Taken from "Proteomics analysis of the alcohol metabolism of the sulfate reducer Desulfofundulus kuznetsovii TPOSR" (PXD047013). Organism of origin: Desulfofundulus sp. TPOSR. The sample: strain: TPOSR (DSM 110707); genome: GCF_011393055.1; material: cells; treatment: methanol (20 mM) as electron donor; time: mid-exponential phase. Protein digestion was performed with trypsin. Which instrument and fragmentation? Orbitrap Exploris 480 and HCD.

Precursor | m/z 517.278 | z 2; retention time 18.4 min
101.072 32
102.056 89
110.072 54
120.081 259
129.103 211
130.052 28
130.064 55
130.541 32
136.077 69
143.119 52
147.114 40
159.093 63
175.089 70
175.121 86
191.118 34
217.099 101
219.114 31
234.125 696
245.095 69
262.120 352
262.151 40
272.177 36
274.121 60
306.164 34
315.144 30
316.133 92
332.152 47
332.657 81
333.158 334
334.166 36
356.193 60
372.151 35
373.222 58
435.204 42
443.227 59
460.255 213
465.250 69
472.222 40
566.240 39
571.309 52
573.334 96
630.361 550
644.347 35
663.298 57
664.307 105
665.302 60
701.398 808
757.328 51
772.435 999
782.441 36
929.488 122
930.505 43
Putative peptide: NFAAGISPTR (high)
PTMs: none | Formula: C45H72N14O14 | Intensity explained: 71% | Backbone bonds with an ion: 7 of 9 | Order not fixed by the main ion series: N1-F2, P8-T9
Peak annotations: 175.121 [y1], 373.222 [y3], 460.255 [y4], 573.334 [y5], 630.361 [y6], 701.398 [y7], 772.435 [y8], 262.120 [b2], 333.158 [b3], 356.193 [y3-NH3], 443.227 [y4-NH3], 245.095 [b2-NH3], 315.144 [b3-H2O], 316.133 [b3-NH3], 234.125 [a2], 191.118 [int. FA-CO], 219.114 [int. FA], 120.081 [Imm-F]